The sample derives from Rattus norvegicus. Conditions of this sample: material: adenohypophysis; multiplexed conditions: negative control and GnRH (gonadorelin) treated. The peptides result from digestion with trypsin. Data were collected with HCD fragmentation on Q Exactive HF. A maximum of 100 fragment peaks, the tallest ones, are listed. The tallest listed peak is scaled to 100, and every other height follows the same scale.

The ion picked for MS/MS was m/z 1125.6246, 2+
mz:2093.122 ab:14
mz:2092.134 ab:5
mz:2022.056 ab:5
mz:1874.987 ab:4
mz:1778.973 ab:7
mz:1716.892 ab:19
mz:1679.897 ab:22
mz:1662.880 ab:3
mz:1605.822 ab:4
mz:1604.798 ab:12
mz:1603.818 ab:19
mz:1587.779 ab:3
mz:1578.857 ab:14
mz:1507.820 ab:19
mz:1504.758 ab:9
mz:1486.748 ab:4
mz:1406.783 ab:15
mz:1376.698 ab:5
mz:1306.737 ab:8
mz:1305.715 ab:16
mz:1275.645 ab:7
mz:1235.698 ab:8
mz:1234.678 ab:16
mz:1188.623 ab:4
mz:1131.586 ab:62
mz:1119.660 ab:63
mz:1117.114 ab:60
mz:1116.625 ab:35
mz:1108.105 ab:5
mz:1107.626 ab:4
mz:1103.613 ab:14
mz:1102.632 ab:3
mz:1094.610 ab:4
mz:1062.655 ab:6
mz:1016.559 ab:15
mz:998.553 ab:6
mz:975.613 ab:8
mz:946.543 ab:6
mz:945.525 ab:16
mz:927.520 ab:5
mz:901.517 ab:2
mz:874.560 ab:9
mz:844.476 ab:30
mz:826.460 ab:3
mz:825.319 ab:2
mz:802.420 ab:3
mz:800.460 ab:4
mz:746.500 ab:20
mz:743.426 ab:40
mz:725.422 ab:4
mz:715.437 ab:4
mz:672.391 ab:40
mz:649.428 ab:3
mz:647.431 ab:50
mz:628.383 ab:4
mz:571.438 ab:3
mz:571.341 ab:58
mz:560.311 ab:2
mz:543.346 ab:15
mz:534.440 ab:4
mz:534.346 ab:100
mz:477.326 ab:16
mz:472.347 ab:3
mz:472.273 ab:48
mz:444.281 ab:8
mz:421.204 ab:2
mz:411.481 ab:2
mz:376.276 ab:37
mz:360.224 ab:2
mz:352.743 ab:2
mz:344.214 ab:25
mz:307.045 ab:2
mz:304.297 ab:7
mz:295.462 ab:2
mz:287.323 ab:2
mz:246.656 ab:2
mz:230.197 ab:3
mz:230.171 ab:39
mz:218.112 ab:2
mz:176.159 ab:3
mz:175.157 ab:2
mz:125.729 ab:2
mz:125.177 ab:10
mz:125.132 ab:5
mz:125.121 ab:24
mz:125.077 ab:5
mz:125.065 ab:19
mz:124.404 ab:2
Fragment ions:
| m/z | ion |
|---|---|
| 230.171 | intact tag |
| 344.214 | b1 |
| 376.276 | y1 |
| 444.281 | a2 |
| 472.273 | b2 |
| 477.326 | y2 |
| 534.346 | y3 |
| 543.346 | a3 |
| 571.341 | b3 |
| 647.431 | y4 |
| 672.391 | b4 |
| 715.437 | a5 |
| 725.422 | b5-H2O |
| 743.426 | b5 |
| 746.500 | y5 |
| 826.460 | b6-H2O |
| 844.476 | b6 |
| 874.560 | y6 |
| 927.520 | b7-H2O |
| 945.525 | b7 |
| 975.613 | y7 |
| 998.553 | b8-H2O |
| 1016.559 | b8 |
| 1102.632 | y9-NH3 |
| 1116.625 | parent-H2O 2+ |
| 1117.114 | parent-NH3 2+ |
| 1119.660 | y9 |
| 1131.586 | b9 |
| 1234.678 | y10 |
| 1275.645 | b11 |
| 1305.715 | y11 |
| 1376.698 | b12 |
| 1406.783 | y12 |
| 1486.748 | b13-H2O |
| 1504.758 | b13 |
| 1507.820 | y13 |
| 1578.857 | y14 |
| 1603.818 | b14 |
| 1662.880 | y15-NH3 |
| 1679.897 | y15 |
| 1716.892 | b15 |
| 1778.973 | y16 |
| 1874.987 | b17 |
Plausible peptides: {"(tmt)-NQVTATTADGSTQVIGTK(tmt)": 0.99}
Chemical formula: C89[13C]8H166N24[15N]2O34 | Theoretical neutral mass: 2249.2269 Da | Mass error: +3.4 ppm | Cleavages seen: 16 of 17 | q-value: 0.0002 | Source protein: Dihydrolipoyl dehydrogenase, mitochondrial (Dld, Q6P6R2) | Taxon: Rattus norvegicus | Precursor neutral mass: 2249.235 Da